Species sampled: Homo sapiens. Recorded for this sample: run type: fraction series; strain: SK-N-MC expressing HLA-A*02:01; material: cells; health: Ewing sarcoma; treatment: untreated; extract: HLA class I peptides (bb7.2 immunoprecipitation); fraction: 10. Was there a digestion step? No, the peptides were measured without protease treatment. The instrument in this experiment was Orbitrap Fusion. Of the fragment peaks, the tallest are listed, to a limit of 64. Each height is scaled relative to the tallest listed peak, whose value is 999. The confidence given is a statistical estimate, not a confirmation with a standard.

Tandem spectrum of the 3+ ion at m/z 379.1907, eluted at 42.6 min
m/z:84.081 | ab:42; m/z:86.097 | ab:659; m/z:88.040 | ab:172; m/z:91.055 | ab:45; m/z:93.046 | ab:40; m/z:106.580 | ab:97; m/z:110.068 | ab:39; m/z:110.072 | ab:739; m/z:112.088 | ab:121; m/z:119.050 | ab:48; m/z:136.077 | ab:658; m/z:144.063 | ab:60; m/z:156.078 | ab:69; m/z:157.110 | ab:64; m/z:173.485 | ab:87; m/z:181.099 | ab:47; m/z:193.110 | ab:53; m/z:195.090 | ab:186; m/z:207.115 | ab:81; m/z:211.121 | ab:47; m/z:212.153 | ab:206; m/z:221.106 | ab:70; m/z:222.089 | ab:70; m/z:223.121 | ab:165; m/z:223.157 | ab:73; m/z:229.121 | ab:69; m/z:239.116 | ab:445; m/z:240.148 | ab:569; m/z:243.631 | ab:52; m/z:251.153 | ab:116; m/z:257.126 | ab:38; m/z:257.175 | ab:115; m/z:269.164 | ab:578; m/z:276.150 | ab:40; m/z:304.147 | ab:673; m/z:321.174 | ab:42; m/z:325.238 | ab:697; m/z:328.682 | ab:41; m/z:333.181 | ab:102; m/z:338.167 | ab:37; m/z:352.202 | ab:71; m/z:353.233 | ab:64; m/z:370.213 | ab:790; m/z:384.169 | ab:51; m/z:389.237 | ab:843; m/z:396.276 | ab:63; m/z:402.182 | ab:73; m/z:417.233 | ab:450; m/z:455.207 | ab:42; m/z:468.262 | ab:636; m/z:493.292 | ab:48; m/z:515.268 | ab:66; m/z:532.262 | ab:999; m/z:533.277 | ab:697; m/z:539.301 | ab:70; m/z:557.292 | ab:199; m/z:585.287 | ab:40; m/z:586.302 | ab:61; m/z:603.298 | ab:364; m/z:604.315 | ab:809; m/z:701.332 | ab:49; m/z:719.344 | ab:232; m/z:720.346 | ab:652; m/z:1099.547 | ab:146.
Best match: RM[Oxidation]IDAYTHL (prob. 99%)
PTMs: oxidation on M2; Elemental formula: C49H78N14O15S; Calculated mass: 1134.5492 Da; Precursor error: +1.0 ppm; Bond coverage: 6 of 8; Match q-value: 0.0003; Organism: Homo sapiens
Peak identities: y2 = 269.164; y3 = 370.213; y4 = 533.277; y5 = 604.315; y6 = 719.344; b2 = 304.147; b3 = 417.233; b4 = 532.262; b5 = 603.298; y2-H2O = 251.153; y3-H2O = 352.202; y4-H2O = 515.268; y5-H2O = 586.302; y6-H2O = 701.332; b2-CH4SO = 240.148; b2-NH3(2+) = 144.063; b3-CH4SO = 353.233; b4-CH4SO = 468.262; b5-CH4SO = 539.301; b5-H2O = 585.287; a2 = 276.150; a3 = 389.237; internal TH-CO = 211.121; internal TH-H2O = 221.106; internal ID = 229.121; internal TH = 239.116; internal YTH-H2O = 384.169; internal YTH = 402.182; imm L/I = 86.097; imm D = 88.040; imm H = 110.072; imm R-NH3 = 112.088; imm Y = 136.077